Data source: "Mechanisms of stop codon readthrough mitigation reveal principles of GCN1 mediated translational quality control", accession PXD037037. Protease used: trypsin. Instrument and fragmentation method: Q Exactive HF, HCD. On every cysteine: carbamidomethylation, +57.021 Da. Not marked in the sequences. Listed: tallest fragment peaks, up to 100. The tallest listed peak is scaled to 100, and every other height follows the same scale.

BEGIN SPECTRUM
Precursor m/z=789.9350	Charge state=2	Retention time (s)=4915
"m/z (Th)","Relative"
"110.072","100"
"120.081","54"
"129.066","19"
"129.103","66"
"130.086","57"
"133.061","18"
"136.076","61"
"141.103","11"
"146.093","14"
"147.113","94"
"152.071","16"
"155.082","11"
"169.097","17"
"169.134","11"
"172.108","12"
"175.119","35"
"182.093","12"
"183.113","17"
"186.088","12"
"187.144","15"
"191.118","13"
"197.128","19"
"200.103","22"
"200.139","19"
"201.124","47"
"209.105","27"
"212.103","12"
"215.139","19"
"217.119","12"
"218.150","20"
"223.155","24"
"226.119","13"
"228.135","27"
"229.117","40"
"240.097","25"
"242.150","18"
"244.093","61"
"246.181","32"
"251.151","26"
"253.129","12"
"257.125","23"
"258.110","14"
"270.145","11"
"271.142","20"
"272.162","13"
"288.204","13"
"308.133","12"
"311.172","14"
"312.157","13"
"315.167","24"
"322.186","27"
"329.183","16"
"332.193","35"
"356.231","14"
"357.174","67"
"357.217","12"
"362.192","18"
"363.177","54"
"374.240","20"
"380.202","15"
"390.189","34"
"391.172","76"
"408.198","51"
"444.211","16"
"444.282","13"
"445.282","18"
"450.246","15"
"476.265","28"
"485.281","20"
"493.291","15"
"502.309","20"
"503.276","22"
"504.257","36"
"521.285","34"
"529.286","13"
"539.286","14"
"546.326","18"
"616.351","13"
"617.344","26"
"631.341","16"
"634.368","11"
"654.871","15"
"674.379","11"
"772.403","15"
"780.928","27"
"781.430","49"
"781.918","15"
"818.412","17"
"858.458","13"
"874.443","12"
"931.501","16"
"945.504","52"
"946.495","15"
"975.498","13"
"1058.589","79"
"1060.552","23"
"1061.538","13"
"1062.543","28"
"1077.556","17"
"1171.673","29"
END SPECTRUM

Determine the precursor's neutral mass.
The neutral mass is 1577.855 Da, from (m/z − 1.00728) × 2.

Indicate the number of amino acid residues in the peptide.
It contains 14 residues.

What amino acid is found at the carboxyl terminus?
It is lysine (K).

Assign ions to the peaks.
147.113 y1+; 246.181 y2+; 374.240 y3+; 631.341 y5+; 858.458 y7+; 945.504 y8+; 1058.589 y9+; 1171.673 y10+; 654.871 y11++; 200.103 b2+; 271.142 b3+; 408.198 b4+; 521.285 b5+; 634.368 b6+; 1077.556 b10+; 539.286 b10++; 129.103 y1-H2O+; 130.086 y1-NH3+; 356.231 y3-H2O+; 357.217 y3-NH3+; 485.281 y4-NH3+; 182.093 b2-H2O+; 253.129 b3-H2O+; 390.189 b4-H2O+; 391.172 b4-NH3+; 503.276 b5-H2O+; 504.257 b5-NH3+; 616.351 b6-H2O+; 617.344 b6-NH3+; 818.412 b8-NH3+; 931.501 b9-NH3+; 1060.552 b10-NH3+; 172.108 a2+; 380.202 a4+; 493.291 a5+; 780.928 precursor-H2O++; 781.430 precursor-NH3++; 183.113 IS-H2O internal; 200.139 NL-CO internal; 201.124 IS internal; 209.105 AH internal; 223.155 HI-CO internal; 228.135 NL internal; 240.097 EQ-H2O internal; 251.151 HI internal; 257.125 QQ internal; 258.110 EQ internal; 315.167 ISN internal; 322.186 AHI internal; 357.174 NLE internal; 444.211 SNLE internal; 110.072 H immonium

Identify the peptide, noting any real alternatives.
{"QAAHIISNLEQQVK": "confident, 99%"}

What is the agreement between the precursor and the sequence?
Theory gives m/z 789.9336; the error is then +1.8 ppm.

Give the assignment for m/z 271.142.
The annotation at m/z 271.142 is b3+, which stands for the first 3 residues (QAA), charge 1+.